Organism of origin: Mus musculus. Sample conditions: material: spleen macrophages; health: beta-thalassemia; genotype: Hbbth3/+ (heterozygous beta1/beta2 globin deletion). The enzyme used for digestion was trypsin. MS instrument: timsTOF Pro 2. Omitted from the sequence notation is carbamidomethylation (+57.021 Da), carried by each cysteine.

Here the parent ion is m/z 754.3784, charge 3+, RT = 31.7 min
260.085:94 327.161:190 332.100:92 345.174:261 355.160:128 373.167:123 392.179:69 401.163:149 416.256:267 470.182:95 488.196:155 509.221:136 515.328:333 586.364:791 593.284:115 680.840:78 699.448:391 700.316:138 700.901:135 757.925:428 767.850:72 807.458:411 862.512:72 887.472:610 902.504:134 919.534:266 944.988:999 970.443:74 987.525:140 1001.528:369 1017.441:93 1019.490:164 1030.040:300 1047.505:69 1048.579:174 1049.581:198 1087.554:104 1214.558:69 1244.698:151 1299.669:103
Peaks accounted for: 260.085: b3; 345.174: a4; 355.160: b4-H2O; 373.167: b4; 401.163: N(+0.98)GLD internal; 416.256: y4; 470.182: b5-H2O; 488.196: b5; 509.221: b9(2+); 515.328: y5; 586.364: y6; 699.448: y7; 700.316: b13(2+); 700.901: y13(2+); 757.925: y14(2+); 807.458: y15(2+); 862.512: y8; 887.472: y16(2+); 902.504: y9-NH3; 919.534: y9; 944.988: y17(2+); 1001.528: y18(2+); 1017.441: b9; 1030.040: y19(2+); 1048.579: y10; 1049.581: y10 13C; 1087.554: y20(2+); 1244.698: y12
Likeliest peptide: SN(+0.98)GLDCVNRPVEGYLAVAAVR
Certainty: near certain
Mods: deamidation on N2
Elemental formula: C96H157N29O32S
Calculated monoisotopic mass: 2260.1270 Da
Cleavages seen: 16 of 20
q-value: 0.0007
Source protein: Lactotransferrin (Ltf, P08071)
Protein's organism: Mus musculus
Precursor neutral mass: 2260.113 Da
Order taken from the database: P10-V11, A18-R21